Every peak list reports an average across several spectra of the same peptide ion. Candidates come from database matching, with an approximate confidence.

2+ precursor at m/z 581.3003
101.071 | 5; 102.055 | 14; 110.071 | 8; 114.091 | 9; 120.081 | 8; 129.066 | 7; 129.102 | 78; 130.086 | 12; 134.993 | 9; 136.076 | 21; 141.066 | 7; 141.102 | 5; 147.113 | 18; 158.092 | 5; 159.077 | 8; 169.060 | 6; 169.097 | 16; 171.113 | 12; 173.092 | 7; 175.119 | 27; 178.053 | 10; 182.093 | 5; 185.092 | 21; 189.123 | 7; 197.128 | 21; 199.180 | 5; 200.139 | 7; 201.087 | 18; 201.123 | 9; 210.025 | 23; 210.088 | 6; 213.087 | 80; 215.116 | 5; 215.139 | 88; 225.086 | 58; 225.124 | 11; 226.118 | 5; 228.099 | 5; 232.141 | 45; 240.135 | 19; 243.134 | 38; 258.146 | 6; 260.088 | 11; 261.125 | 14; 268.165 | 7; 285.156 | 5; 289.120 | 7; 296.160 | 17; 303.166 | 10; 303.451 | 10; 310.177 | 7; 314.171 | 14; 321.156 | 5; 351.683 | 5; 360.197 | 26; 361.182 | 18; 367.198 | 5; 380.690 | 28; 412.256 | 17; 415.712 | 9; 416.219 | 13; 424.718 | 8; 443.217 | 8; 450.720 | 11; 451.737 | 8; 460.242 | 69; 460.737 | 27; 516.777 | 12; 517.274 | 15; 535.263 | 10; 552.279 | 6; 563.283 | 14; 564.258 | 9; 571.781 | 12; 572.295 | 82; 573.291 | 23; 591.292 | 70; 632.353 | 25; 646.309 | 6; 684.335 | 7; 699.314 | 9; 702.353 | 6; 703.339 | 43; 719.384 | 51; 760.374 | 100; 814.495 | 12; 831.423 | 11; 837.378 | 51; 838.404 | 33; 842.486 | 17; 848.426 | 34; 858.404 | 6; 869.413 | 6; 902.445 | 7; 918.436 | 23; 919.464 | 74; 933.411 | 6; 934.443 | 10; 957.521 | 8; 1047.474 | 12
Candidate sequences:
1. EIAEKMVEGR: 0.99
PTMs: none; Elemental formula: C48H84N14O17S; Matched intensity: 42%; Cleavages seen: 9 of 9; From protein: Elongation factor Ts (tsf, P0A6P1); Residues: 210-219; Taxon: Escherichia coli; Order taken from the database: none
Annotation: 175.119 -> y1, 232.141 -> y2, 361.182 -> y3, 460.242 -> y4, 591.292 -> y5, 719.384 -> y6, 360.197 -> y6 2+, 848.426 -> y7, 424.718 -> y7 2+, 919.464 -> y8, 516.777 -> y9 2+, 243.134 -> b2, 314.171 -> b3, 443.217 -> b4, 702.353 -> b6, 351.683 -> b6 2+, 158.092 -> y1-NH3, 215.116 -> y2-NH3, 573.291 -> y5-H2O, 415.712 -> y7-H2O 2+, 902.445 -> y8-NH3, 225.124 -> b2-H2O, 684.335 -> b6-H2O, 102.055 -> a1, 215.139 -> a2, 572.295 -> parent-H2O 2+, 173.092 -> internal AE-CO, 201.087 -> internal AE, 240.135 -> internal EK-H2O, 258.146 -> internal EK, 517.274 -> y9 2+ iso1

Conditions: The sample was taken from Escherichia coli. These are HCD spectra.